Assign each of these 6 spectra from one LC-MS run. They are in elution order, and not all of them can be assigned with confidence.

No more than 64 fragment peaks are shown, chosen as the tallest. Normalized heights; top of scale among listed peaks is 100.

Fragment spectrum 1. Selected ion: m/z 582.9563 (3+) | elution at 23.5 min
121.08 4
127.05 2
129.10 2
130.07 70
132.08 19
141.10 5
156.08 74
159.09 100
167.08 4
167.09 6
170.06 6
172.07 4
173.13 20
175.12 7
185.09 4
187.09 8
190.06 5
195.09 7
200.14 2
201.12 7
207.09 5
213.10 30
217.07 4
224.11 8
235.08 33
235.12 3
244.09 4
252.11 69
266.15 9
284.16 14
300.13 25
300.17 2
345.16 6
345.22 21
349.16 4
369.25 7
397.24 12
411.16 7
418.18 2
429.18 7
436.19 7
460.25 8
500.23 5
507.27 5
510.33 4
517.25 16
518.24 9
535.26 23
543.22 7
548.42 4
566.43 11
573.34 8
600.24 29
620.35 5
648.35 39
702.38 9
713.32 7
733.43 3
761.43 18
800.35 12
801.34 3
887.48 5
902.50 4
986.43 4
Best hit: NHPSVIIWSLGNESGH
How sure: very high
Mods: none
Intensity explained: 72%
Measured neutral mass: 1745.847 Da
Cleavage: one end was not made by the enzyme
Peak identities:
- y1, 156.08
- immonium W, 159.09
- int(PS-18), 167.08
- int(GN), 172.07
- int(SL-28), 173.13
- int(PS), 185.09
- y2-18, 195.09
- int(SL), 201.12
- y2, 213.10
- a2, 224.11
- b2-17, 235.08
- int(HP), 235.12
- int(NE), 244.09
- b2, 252.11
- int(PSV-18), 266.15
- int(PSV), 284.16
- y3, 300.13
- b3, 349.16
- int(PSVI), 397.24
- y4-18, 411.16
- b4-18, 418.18
- y4, 429.18
- b4, 436.19
- a5, 507.27
- int(PSVII), 510.33
- b5-18, 517.25
- b5, 535.26
- y5, 543.22
- y6, 600.24
- a6, 620.35
- b6, 648.35
- y7, 713.32
- a7, 733.43
- b7, 761.43
- y8, 800.35
- y9, 986.43

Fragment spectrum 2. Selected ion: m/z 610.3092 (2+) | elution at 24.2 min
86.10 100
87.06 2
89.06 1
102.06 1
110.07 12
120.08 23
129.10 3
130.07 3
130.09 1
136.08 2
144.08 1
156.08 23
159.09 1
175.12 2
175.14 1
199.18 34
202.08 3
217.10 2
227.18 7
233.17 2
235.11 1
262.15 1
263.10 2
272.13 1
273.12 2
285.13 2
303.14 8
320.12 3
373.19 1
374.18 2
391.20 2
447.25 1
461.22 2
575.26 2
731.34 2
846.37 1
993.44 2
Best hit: IIFDGVNSAFH
How sure: very high
Mods: none
Intensity explained: 90%
Measured neutral mass: 1218.604 Da
Cleavage: one end was not made by the enzyme
Peak identities:
- immonium L/I, 86.10
- immonium N, 87.06
- immonium H, 110.07
- immonium F, 120.08
- y1, 156.08
- a2, 199.18
- int(NS), 202.08
- b2, 227.18
- int(FD-28), 235.11
- int(FD), 263.10
- int(DGV), 272.13
- int(NSA), 273.12
- y2-18, 285.13
- y2, 303.14
- int(FDG), 320.12
- y3, 374.18
- y4, 461.22
- y5, 575.26
- y7, 731.34
- y8, 846.37
- y9, 993.44

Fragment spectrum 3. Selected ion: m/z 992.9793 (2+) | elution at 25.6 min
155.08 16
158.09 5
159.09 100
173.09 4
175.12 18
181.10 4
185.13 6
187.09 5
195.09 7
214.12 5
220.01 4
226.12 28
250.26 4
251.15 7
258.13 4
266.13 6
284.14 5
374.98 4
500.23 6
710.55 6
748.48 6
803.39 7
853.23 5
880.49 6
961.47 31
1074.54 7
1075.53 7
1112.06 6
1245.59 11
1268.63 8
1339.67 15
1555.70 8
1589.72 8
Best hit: ATAWSEAGHISAWQQWR
How sure: high
Mods: none
Intensity explained: 71%
Measured neutral mass: 1983.944 Da
Cleavage: one end was not made by the enzyme
Peak identities:
- b2-18, 155.08
- y1-17, 158.09
- immonium W, 159.09
- b2, 173.09
- y1, 175.12
- int(GH), 195.09
- b3-18, 226.12
- int(HI), 251.15
- int(AW), 258.13
- int(AGH), 266.13
- y5, 803.39
- y7, 961.47
- y8, 1074.54
- y10, 1268.63
- y11, 1339.67

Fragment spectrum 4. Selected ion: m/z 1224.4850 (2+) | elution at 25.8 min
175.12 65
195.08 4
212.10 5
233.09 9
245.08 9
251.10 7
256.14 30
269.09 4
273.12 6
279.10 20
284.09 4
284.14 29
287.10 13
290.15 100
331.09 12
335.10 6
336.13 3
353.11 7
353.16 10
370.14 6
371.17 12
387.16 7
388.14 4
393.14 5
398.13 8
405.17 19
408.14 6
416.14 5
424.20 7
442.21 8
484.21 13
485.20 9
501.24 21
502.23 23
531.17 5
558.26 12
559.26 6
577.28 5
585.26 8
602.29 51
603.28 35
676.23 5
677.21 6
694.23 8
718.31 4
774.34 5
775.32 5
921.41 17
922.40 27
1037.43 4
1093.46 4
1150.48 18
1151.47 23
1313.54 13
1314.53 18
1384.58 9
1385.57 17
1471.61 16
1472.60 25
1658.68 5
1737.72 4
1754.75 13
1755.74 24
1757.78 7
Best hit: YDEN[+0.9840]GNPWSAYGGDFGDTPNDR
How sure: moderate
Alternative assignments: YDENGNPWSAYGGDFGDTPN[+0.9840]DR - very low; YDENGN[+0.9840]PWSAYGGDFGDTPNDR - very low
Positional isomers that this scan does not fully resolve.
Measured neutral mass: 2446.955 Da
Peak identities (top candidate):
- y1, 175.12
- int(NP), 212.10
- int(DE), 245.08
- a2, 251.10
- int(PW-28), 256.14
- y2-17, 273.12
- b2, 279.10
- int(PW), 284.14
- int(N[+0.9840]GN), 287.10
- y2, 290.15
- int(PWS-18), 353.16
- int(PWS), 371.17
- y3-17, 387.16
- int(YGGD), 393.14
- b3, 408.14
- int(EN[+0.9840]GN), 416.14
- int(PWSA), 442.21
- y4-17, 484.21
- y4, 501.24
- y5-17, 585.26
- y5, 602.29
- b6-18, 676.23
- b6-17, 677.21
- b6, 694.23
- y7, 774.34
- y8, 921.41
- y10, 1093.46
- y11, 1150.48
- y11 iso1, 1151.47
- y12, 1313.54
- y12 iso1, 1314.53
- y13, 1384.58
- y14, 1471.61
- y14 iso1, 1472.60
- y16-17, 1737.72
- y16, 1754.75
- y16 iso1, 1755.74

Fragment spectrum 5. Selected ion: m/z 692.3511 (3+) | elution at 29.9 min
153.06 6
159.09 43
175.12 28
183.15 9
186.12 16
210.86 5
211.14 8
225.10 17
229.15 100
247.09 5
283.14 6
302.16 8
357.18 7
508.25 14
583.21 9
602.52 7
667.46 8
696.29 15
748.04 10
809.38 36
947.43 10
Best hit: HSDNELLHWMVALDGKPL
How sure: high
Mods: none
Intensity explained: 68%
Measured neutral mass: 2074.031 Da
Cleavage: one end was not made by the enzyme
Peak identities:
- immonium W, 159.09
- int(GK), 186.12
- y2-18, 211.14
- b2, 225.10
- y2, 229.15
- int(NEL), 357.18
- b5, 583.21
- b6, 696.29
- b7, 809.38

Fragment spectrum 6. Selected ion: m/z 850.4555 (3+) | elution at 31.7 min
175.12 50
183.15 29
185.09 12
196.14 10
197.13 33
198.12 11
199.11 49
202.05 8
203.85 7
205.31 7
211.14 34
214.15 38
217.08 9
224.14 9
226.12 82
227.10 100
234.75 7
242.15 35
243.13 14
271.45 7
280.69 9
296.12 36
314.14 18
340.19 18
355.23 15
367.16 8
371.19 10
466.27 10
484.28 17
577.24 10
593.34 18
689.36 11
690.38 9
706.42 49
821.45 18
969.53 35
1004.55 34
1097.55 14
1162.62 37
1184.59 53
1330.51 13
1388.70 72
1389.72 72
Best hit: QLIELPELPQPESAGQLW[+31.9898]LTVR
How sure: very low
Measured neutral mass: 2548.345 Da
Peak identities:
- y1, 175.12
- a2, 214.15
- b2-18, 224.14
- b2, 242.15
- int(PES-18), 296.12
- int(PES), 314.14
- int(ELP), 340.19
- b3, 355.23
- b4-18, 466.27
- b4, 484.28
- y5-17, 689.36
- y8, 1004.55
- y10, 1162.62
- y12, 1388.70

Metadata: The proteins were cleaved with trypsin. Fragment ions were generated by HCD.